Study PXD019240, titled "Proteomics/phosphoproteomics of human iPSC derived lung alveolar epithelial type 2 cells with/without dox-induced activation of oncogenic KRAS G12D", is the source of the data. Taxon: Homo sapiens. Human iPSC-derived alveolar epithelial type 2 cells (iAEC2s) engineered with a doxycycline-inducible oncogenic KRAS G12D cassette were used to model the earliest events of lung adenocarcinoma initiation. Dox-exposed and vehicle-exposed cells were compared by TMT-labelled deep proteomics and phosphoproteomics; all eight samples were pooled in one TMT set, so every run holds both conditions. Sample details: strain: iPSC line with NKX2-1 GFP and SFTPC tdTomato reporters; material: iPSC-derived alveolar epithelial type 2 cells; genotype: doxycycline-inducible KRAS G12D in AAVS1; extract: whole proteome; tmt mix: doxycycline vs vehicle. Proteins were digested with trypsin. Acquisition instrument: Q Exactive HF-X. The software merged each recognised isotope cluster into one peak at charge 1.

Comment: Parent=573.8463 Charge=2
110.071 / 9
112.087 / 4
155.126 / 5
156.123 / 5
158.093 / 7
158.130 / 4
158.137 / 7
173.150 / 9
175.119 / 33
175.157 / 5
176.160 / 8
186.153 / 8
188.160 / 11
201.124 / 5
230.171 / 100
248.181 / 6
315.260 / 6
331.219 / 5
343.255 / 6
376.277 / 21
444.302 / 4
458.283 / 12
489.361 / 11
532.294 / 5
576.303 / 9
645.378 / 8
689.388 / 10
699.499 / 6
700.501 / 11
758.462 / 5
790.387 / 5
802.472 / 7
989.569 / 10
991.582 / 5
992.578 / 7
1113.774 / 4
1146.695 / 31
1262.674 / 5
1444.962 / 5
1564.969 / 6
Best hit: [TMT6plex]-QSMILVAR
Posterior probability: 98%
Elemental formula: C47[13C]4H92N13[15N]O13S
Mass error: -1.1 ppm
Explained intensity: 40%
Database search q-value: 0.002
From protein: Eukaryotic elongation factor 2 kinase (EEF2K, O00418)
Taxon: Homo sapiens
Neutral mass: 1145.678 Da
Stretches of unproven order: Q1-M3, V6-A7
Peak labels: y1 = 175.119; b3 = 576.303; b4 = 689.388; b5 = 802.472; y1-NH3 = 158.093; immonium R-NH3 = 112.087; cleaved tag = 230.171